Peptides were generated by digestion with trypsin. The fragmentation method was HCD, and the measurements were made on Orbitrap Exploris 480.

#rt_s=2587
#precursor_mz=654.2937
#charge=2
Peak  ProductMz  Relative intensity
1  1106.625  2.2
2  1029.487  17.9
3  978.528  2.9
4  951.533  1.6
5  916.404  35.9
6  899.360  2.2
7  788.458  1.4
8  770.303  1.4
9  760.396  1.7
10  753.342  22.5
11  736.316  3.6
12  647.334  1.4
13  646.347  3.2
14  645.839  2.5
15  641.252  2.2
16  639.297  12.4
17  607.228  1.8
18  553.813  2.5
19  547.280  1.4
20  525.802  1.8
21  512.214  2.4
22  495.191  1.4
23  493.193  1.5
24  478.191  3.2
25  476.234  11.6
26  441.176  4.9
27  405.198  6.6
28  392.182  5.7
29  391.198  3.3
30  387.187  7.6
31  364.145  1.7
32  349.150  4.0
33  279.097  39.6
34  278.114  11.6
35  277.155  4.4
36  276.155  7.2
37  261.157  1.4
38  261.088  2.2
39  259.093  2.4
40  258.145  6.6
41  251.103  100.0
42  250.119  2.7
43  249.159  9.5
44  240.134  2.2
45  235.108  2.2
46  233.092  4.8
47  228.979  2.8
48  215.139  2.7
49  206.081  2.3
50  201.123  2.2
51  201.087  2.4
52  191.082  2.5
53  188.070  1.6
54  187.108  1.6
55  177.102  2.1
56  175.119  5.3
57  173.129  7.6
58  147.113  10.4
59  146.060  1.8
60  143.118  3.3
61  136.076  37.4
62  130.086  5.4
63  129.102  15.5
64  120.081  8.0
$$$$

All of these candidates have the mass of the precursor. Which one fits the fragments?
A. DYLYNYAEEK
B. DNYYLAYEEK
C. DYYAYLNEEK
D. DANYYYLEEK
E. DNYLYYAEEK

Answer: A
b and y ions matched in the spectrum: 10 for A, 4 for B, 5 for C, 3 for D and 5 for E.

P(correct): 0.99
Peak assignments:
129.10: y1-H2O+
130.09: y1-NH3+
136.08: Imm-Y
147.11: y1+
201.09: int AE
235.11: int YA
249.16: int YL-CO
250.12: int YN-CO
251.10: a2+
258.15: y2-H2O+
259.09: int EE
261.09: b2-H2O+
276.16: y2+
277.16: int YL
278.11: int YN
279.10: b2+
349.15: int NYA
387.19: y3-H2O+
391.20: int LYN
392.18: b3+
405.20: y3+
441.18: int YNY
476.23: y4+
478.19: int NYAE
493.19: int YAEE
512.21: int YNYA
639.30: y5+
736.32: y6-NH3+
753.34: y6+
916.40: y7+
1029.49: y8+